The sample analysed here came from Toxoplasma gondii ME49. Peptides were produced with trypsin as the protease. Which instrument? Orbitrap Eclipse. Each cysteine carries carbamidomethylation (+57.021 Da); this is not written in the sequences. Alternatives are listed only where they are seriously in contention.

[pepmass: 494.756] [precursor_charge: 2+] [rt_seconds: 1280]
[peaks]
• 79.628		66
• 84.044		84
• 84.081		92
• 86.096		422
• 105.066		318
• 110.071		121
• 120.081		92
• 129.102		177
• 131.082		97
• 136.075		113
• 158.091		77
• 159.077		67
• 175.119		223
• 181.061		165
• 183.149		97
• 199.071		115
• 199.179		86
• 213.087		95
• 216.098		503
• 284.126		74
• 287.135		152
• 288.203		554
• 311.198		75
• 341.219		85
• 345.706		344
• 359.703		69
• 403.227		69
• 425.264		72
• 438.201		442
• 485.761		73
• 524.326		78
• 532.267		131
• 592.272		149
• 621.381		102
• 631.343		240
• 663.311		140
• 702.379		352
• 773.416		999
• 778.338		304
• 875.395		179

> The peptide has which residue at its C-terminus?
Arginine, R.

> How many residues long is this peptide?
9 residues in total.

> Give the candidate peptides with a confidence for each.
SQAAVEDLR 99%

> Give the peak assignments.
y1 +R 175.119, y2 +L 288.203, y3 +D 403.227, y4 +E 532.267, y5 +V 631.343, y6 +A 702.379, y7 +A 773.416, b2 +SQ 216.098, b3 +A 287.135, y1-NH3 158.091, b2-NH3 199.071, imm. E-H2O 84.044, imm. L/I 86.096

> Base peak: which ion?
That peak, m/z 773.416, is y7: the last 7 residues (AAVEDLR), charge 1+.